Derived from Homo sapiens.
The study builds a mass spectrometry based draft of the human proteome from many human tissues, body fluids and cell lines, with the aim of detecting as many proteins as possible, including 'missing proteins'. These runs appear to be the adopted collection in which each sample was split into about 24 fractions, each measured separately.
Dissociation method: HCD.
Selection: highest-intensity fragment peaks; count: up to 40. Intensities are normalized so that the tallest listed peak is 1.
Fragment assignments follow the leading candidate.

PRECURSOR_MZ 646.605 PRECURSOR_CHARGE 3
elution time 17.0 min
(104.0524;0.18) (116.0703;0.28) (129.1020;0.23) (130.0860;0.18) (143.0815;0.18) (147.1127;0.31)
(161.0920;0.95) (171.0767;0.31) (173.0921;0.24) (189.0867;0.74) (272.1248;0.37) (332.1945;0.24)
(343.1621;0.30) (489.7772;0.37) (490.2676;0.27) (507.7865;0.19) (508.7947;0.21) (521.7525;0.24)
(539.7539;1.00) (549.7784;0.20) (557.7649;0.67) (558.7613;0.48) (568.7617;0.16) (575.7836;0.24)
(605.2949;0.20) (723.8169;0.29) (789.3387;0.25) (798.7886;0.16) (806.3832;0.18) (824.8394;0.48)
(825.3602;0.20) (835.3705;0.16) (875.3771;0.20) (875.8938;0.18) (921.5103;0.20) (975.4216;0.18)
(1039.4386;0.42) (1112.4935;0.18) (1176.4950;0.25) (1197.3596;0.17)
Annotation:
147.1127  y_1 +K
332.1945  y_3 +GQ
490.2676  y_5 +GT
605.2949  y_6 +D
824.8394  y_16 2+
875.3771  y_17 2+ +T
189.0867  b_2 +TS
129.1020  y_1-H2O
130.0860  y_1-NH3
171.0767  b_2-H2O
272.1248  b_3-H2O
343.1621  b_4-H2O
161.0920  a_2
104.0524  M immonium
Best match: TSTAMAAQHGM(ox)DDDGTGQK
Match confidence: 0.75
Not ruled out: TSTAM(ox)AAQHGMDDDGTGQK, 0.15
Localization is not certain.
Protein: Gelsolin (GSN, P06396); Protein's organism: Homo sapiens; Observed mass: 1936.793 Da